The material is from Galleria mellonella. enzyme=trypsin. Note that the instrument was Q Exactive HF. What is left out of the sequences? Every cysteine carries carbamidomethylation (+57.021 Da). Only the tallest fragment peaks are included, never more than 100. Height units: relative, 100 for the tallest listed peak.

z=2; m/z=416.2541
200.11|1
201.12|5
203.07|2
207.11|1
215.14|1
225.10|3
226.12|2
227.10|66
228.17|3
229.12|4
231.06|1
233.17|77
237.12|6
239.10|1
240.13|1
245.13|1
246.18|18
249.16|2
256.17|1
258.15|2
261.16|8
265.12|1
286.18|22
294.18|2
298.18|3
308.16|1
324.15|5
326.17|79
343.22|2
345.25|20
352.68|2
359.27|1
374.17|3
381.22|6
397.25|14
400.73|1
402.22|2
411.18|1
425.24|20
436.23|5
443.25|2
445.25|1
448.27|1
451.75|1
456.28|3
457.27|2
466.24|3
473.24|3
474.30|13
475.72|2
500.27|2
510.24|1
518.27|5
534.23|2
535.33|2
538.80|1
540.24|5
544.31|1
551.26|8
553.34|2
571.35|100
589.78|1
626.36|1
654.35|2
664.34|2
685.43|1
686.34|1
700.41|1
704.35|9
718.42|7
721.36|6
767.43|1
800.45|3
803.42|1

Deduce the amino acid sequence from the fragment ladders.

Neutral mass 830.494 Da (precursor m/z 416.2541, 2+).

y series from the C-terminal end, starting value H2O + H+ (19.018):
y2 246.18: +227.16 = a gap that may be K + V (this step gives no order)
y3 345.25: +99.07 = V
y4 474.30: +129.05 = E
y5 571.35: +97.05 = P
y6 718.42: +147.07 = F
Last y ion to whole peptide (MH+): 113.08 = L/I

From these steps alone: LFPEV[gap 227.16]. Each L may be isoleucine.

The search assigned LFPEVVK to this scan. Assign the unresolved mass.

- VK: calculated 227.163, observed 227.16
Whole peptide: calculated 830.490 Da, measured 830.494.

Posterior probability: 98%
Marked peaks: y5 (571.35), internal-PEV (326.17), a2 (233.17), internal-PE (227.10), y5²⁺ (286.18), internal-PEVV (425.24), y3 (345.25), y2 (246.18), y4 (474.30), b2 (261.16), y6 (718.42), internal-EV-CO (201.12), internal-EV (229.12), internal-FPEV (473.24), y4-H2O (456.28), y2-H2O (228.17), internal-FPE (374.17), y5-H2O (553.34), internal-FP (245.13), internal-PEV-H2O (308.16), y6-H2O (700.41)